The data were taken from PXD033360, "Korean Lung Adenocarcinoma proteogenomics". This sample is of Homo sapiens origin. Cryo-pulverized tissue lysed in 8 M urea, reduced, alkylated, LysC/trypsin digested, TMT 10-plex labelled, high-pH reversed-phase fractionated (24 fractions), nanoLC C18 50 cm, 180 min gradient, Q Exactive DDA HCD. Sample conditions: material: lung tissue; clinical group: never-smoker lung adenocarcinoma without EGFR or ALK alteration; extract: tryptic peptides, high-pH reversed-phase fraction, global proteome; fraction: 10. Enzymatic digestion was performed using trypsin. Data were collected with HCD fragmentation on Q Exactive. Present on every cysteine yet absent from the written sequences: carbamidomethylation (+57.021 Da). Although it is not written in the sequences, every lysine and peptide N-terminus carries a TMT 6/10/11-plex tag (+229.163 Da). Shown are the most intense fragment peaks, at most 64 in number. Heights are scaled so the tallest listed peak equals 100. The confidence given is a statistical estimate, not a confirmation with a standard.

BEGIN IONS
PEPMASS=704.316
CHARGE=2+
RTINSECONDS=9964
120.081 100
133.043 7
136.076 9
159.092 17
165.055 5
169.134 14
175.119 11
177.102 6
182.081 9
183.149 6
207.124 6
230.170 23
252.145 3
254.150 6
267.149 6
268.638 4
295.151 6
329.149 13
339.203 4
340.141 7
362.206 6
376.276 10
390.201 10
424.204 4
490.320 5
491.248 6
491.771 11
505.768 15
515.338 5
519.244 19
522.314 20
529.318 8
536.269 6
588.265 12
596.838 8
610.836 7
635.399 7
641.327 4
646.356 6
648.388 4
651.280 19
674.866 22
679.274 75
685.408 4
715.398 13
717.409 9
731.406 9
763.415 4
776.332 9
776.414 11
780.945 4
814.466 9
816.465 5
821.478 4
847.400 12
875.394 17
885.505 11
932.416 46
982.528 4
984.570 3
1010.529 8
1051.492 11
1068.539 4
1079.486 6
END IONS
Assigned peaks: 182.08: y1, 329.15: y2, 390.20: b1, 519.24: b2, 679.27: b3, 776.33: b4, 875.39: b5, 932.42: b6, 1079.49: b7, 362.21: a1, 491.25: a2, 651.28: a3, 847.40: a5, 1051.49: a7, 254.15: int(PVG), 120.08: F immonium, 133.04: C(cam) immonium, 136.08: Y immonium, 230.17: intact tag
Match: CECPVGFFY (0.99)
Theoretical neutral mass: 1406.6202 Da
Protein: Fibrillin-1 (FBN1, P35555)
Protein positions: 1791-1799
Organism: Homo sapiens
Neutral mass: 1406.617 Da